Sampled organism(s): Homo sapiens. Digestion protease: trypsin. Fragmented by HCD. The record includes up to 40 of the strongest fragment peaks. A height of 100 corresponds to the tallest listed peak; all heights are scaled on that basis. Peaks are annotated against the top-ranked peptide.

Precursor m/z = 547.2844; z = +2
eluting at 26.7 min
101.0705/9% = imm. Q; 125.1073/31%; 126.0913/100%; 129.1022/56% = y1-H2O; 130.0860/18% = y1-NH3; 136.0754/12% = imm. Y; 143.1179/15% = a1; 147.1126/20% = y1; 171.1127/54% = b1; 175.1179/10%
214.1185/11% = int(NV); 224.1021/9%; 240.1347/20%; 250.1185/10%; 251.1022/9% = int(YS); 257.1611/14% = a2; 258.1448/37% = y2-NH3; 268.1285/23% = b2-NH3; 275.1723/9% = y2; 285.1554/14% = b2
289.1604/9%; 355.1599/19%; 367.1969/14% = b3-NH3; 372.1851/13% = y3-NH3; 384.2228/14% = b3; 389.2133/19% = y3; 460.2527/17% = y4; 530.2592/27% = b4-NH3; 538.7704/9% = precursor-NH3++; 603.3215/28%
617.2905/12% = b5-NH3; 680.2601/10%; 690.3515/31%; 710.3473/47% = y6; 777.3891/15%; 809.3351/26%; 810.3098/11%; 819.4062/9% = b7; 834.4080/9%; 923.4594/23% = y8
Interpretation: [Acetyl]-KNVYSANQK
Probability: 99%
Elemental formula: C47H76N14O16; Matched intensity: 60%; Cleavages seen: 7 of 8; From protein: Perilipin-2 (PLIN2, Q99541); Organism: Homo sapiens; Measured neutral mass: 1092.554 Da; Order not shown by the fragments: Y4-S5